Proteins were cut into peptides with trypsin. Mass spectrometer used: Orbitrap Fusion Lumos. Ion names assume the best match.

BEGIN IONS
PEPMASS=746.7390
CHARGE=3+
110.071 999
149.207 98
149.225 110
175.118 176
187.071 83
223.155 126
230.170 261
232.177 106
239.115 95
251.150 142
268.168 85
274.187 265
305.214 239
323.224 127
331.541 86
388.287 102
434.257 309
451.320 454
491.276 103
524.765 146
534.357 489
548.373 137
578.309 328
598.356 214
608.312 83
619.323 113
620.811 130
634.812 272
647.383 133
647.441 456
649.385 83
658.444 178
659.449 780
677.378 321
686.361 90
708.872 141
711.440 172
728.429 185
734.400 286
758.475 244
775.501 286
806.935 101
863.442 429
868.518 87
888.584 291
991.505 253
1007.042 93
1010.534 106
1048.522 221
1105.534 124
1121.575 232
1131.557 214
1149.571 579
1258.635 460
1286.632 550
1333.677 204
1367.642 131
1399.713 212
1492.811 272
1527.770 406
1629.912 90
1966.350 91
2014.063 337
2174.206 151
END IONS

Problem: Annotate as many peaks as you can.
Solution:
y1 +K(tmtpro): 451.320
y2 +M(ox): 598.356
y3 +L: 711.440
b1 +(tmtpro)-E: 434.257
b2 +G: 491.276
b3 +S: 578.309
b4 +V: 677.378
b5 +G: 734.400
b6 +E: 863.442
b7 +Q: 991.505
b8 +G: 1048.522
b9 +T: 1149.571
b10 +H: 1286.632
b11 +L: 1399.713
b12 +Q: 1527.770
y2-CH4SO: 534.357
y3-CH4SO: 647.441
y4-CH4SO: 775.501
y5-CH4SO: 888.584
b9-H2O: 1131.557
b10-H2O^2: 634.812
a4: 649.385
a9: 1121.575
a10: 1258.635
GE internal: 187.071
HL-CO internal: 223.155
TH internal: 239.115
HL internal: 251.150
immonium H: 110.071
whole tag: 305.214

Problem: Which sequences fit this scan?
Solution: (tmtpro)-EGSVGEQGTHLQLM(ox)K(tmtpro)
Confidence: 99%

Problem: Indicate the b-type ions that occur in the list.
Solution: b1, b2, b3, b4, b5, b6, b7, b8, b9, b10, b11 and b12.

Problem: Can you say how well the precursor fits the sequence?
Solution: The calculated value is m/z 746.7396, and the resulting error is -0.9 ppm.

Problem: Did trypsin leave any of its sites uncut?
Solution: The peptide contains none.

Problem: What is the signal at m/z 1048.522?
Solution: The peak at m/z 1048.522 comes from b8, that is, the first 8 residues (EGSVGEQG), charge 1+.